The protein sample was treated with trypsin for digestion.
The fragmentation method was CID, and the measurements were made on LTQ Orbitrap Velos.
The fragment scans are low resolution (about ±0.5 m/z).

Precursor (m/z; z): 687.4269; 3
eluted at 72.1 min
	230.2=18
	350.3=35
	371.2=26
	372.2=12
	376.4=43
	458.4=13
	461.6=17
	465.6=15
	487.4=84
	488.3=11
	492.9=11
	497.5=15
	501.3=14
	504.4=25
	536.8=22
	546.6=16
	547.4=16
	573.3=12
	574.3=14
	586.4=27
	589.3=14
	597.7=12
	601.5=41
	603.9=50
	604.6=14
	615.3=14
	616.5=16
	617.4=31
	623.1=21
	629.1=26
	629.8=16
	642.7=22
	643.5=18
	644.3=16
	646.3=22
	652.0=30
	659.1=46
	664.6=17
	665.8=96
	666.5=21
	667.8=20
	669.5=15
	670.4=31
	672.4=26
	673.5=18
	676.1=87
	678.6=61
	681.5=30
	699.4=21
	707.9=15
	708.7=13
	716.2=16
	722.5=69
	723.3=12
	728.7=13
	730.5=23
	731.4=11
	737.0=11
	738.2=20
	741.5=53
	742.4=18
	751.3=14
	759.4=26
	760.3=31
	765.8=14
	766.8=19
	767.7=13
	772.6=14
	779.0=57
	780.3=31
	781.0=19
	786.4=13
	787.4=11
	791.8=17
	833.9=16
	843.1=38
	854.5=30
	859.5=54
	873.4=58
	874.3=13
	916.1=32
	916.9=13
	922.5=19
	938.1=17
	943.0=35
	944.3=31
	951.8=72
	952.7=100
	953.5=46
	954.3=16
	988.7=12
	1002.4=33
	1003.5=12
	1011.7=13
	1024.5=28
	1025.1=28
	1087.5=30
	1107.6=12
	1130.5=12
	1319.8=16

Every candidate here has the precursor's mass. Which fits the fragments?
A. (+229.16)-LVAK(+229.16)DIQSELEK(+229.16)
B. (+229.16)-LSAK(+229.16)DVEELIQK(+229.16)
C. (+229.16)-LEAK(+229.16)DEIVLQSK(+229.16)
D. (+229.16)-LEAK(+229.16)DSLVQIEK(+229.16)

(B)

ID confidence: very likely, 90%
Ions assigned: 376.4 [y1], 504.4 [y2], 617.4 [y3], 730.5 [y4], 988.7 [y6], 1087.5 [y7], 501.3 [b3], 536.8 [b6^2], 601.5 [b7^2], 665.8 [b8^2], 722.5 [b9^2], 779.0 [b10^2], 843.1 [b11^2], 859.5 [y5 or y11^2], 681.5 [p-18^3], 731.4 [y4 13C]